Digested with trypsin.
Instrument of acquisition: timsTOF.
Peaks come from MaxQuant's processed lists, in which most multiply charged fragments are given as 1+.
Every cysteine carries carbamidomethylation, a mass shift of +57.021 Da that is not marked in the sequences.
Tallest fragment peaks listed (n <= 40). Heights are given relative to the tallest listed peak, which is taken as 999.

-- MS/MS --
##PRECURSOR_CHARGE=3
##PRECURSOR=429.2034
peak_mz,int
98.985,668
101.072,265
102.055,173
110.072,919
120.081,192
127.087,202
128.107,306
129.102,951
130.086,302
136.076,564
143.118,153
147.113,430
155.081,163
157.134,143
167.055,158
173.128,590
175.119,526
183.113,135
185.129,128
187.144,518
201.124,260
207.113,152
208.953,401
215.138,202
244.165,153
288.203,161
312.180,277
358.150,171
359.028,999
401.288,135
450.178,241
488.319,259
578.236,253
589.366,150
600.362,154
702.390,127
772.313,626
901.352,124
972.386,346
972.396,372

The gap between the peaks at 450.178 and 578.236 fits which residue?
The spacing comes out at 128.058. That corresponds to glutamine (Q), residue mass 128.059.

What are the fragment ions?
175.119: y1 +R | 450.178: y3 +CD | 578.236: y4 +Q | 358.150: y5(2+) +H | 772.313: y6 +G | 901.352: y7 +E | 972.396: y8 +A | 201.124: b2 +VT | 183.113: b2-18 | 173.128: a2 | 101.072: imm. Q | 102.055: imm. E | 110.072: imm. H

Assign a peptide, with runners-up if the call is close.
VTLAEGHQCDR [0.99]